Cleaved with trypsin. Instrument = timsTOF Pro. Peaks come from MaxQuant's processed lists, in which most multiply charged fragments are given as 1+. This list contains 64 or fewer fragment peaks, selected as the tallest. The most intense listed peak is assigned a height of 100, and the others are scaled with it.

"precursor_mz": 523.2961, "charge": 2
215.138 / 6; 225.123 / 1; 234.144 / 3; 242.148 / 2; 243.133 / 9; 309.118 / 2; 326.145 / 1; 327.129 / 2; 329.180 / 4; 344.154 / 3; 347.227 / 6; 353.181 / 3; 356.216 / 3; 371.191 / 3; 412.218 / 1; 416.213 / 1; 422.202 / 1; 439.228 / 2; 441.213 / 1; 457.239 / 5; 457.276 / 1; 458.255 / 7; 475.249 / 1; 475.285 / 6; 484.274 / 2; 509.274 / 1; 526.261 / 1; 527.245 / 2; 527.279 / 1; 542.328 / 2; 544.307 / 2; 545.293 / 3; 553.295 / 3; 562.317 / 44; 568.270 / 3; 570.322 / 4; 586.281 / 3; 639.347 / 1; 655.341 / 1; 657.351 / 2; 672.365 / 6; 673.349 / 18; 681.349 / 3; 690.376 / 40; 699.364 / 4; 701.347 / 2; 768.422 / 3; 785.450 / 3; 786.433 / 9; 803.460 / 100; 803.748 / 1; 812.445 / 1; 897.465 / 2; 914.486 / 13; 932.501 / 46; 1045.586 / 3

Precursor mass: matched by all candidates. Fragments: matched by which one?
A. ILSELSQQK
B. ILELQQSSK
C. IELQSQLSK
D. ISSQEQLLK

C fits best.

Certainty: 99%
Assigned peaks: 234.144 (y2); 347.227 (y3); 475.285 (y4); 562.317 (y5); 690.376 (y6); 803.460 (y7); 932.501 (y8); 243.133 (b2); 356.216 (b3); 484.274 (b4); 699.364 (b6); 812.445 (b7); 457.276 (y4-H2O); 458.255 (y4-NH3); 544.307 (y5-H2O); 545.293 (y5-NH3); 672.365 (y6-H2O); 673.349 (y6-NH3); 785.450 (y7-H2O); 786.433 (y7-NH3); 914.486 (y8-H2O); 225.123 (b2-H2O); 553.295 (b5-H2O); 681.349 (b6-H2O); 215.138 (a2); 1045.586 (precursor); 242.148 (internal LQ); 326.145 (internal QSQ-H2O); 329.180 (internal LQS); 344.154 (internal QSQ); 353.181 (internal ELQ-H2O); 371.191 (internal ELQ); 416.213 (internal SQLS); 457.239 (internal LQSQ)